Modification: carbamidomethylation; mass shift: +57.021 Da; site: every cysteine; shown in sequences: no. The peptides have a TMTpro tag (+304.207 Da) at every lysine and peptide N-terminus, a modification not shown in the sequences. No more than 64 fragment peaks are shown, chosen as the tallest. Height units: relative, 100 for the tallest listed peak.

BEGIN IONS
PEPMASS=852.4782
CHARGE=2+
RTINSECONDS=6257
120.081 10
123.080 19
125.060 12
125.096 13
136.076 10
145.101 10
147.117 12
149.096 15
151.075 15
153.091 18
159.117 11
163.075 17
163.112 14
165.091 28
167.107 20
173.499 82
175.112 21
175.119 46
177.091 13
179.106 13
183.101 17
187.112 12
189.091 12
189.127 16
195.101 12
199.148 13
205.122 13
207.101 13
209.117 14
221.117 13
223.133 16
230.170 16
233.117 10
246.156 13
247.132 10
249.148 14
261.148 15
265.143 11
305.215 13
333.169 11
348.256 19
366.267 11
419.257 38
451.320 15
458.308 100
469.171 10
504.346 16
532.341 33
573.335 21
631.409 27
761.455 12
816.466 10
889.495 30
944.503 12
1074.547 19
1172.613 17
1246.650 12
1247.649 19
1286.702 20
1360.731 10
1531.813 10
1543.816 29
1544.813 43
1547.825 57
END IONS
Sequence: NIVEEIEDLVAR
How sure: 0.99
Modified residues: only the fixed ones
Theoretical neutral mass: 1702.9426 Da
Precursor mass error: -0.4 ppm
Bond coverage: 9 of 11
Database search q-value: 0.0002
Source protein: Dolichyl-diphosphooligosaccharide--protein glycosyltransferase subunit 2 (Rpn2, P25235)
Neutral mass: 1702.942 Da
Residues whose order the peaks leave open: I6-E7, L9-V10
Marked peaks:
* 458.308 = y4
* 175.119 = y1
* 419.257 = b1
* 532.341 = b2
* 889.495 = b5
* 631.409 = b3
* 573.335 = y5
* 1172.613 = y10
* 504.346 = a2
* 305.215 = intact tag
* 246.156 = y2
* 944.503 = y8
* 1246.650 = b8

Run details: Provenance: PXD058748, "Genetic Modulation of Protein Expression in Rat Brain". The sample was obtained from Rattus norvegicus. Sample conditions: material: whole brain. Peptides were produced with trypsin as the protease. Setup: Orbitrap Fusion, HCD.